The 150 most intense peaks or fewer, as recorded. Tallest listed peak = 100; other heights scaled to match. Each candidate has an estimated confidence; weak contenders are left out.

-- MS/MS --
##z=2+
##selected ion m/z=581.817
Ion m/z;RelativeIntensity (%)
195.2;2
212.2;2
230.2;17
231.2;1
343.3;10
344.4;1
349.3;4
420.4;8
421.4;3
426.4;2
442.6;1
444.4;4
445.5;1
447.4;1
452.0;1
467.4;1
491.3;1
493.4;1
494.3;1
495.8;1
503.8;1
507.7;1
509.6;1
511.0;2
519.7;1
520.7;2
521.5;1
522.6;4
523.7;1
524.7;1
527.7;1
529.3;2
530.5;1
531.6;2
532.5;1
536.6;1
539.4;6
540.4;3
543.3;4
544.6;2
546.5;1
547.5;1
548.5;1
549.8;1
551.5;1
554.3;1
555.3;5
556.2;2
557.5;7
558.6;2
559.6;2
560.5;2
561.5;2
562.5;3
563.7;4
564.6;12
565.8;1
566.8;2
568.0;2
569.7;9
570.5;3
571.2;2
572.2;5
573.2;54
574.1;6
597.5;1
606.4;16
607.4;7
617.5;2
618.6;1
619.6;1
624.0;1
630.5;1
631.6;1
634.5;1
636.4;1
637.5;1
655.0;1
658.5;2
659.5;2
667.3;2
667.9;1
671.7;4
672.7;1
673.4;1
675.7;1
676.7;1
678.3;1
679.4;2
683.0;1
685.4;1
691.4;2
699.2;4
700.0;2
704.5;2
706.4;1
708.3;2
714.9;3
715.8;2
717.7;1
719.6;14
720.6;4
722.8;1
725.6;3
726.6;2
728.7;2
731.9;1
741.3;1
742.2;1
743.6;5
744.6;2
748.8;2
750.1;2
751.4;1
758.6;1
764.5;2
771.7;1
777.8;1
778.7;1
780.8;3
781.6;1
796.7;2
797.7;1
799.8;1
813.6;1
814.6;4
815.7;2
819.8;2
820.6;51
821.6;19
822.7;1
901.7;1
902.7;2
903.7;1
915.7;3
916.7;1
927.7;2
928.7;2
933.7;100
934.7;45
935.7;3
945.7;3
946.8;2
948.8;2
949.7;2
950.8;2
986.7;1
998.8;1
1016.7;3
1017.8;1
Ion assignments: 349.3 -> y3, 420.4 -> y4, 606.4 -> y5, 719.6 -> y6, 820.6 -> y7, 933.7 -> y8, 230.2 -> b2, 343.3 -> b3, 444.4 -> b4, 557.5 -> b5, 743.6 -> b6, 814.6 -> b7, 945.7 -> b8, 1016.7 -> b9, 915.7 -> y8-H2O, 426.4 -> b4-H2O, 539.4 -> b5-H2O, 725.6 -> b6-H2O, 927.7 -> b8-H2O, 573.2 -> precursor-H2O^2, 421.4 -> y4 M+1, 445.5 -> b4 M+1, 558.6 -> b5 M+1, 607.4 -> y5 M+1, 720.6 -> y6 M+1, 744.6 -> b6 M+1, 815.7 -> b7 M+1, 821.6 -> y7 M+1, 916.7 -> y8-H2O M+1, 934.7 -> y8 M+1, 946.8 -> b8 M+1, 1017.8 -> b9 M+1
Proposed sequence: TQLTLWAMAK (confidence 99%)
PTMs: none; Share of listed intensity explained: 65%; Bonds covered: 8 of 9; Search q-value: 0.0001; Order taken from the database: T1-Q2

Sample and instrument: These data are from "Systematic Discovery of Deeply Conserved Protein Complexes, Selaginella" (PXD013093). This one is from Selaginella moellendorffii. Cleaved with trypsin. Spectrometer: Orbitrap Fusion Lumos. Fragment m/z values are accurate only to about 0.5.